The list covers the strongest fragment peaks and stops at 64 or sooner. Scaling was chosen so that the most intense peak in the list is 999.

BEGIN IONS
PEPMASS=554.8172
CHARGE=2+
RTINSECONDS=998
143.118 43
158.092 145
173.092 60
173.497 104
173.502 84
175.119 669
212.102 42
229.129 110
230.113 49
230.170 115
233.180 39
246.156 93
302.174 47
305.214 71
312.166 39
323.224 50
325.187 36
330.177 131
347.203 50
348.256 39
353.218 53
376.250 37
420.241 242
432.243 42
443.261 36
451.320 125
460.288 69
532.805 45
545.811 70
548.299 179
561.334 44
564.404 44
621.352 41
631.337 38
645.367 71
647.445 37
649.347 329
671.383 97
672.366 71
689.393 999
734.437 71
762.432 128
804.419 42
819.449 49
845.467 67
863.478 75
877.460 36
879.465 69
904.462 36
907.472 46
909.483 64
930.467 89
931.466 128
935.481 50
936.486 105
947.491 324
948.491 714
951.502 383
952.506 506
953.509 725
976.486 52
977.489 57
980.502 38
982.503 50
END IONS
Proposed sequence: [TMTpro]-DQTLTAR (confidence 0.99)
Elemental formula: C40[13C]7H82N12[15N]2O16
Theoretical neutral mass: 1107.6209 Da
Precursor mass error: -0.9 ppm
Share of listed intensity explained: 46%
Cleavages seen: 6 of 6
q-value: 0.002
Order taken from the database: none
Assigned peaks: 175.119 = y1+, 246.156 = y2+, 347.203 = y3+, 460.288 = y4+, 561.334 = y5+, 689.393 = y6+, 420.241 = b1+, 548.299 = b2+, 649.347 = b3+, 762.432 = b4+, 863.478 = b5+, 158.092 = y1-NH3+, 229.129 = y2-NH3+, 330.177 = y3-NH3+, 443.261 = y4-NH3+, 671.383 = y6-H2O+, 672.366 = y6-NH3+, 631.337 = b3-H2O+, 845.467 = b5-H2O+, 621.352 = a3+, 734.437 = a4+, 545.811 = precursor-H2O++, 173.092 = internal TA, 212.102 = internal QT-H2O, 230.113 = internal QT, 305.214 = intact tag

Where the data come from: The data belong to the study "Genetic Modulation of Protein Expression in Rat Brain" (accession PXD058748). Species: Rattus norvegicus. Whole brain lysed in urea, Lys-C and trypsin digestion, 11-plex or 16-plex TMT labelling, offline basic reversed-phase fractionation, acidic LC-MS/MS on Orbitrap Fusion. Sample conditions: material: whole brain. Proteins were cut into peptides with trypsin. For these measurements the instrument was Orbitrap Fusion and fragmentation was done by HCD.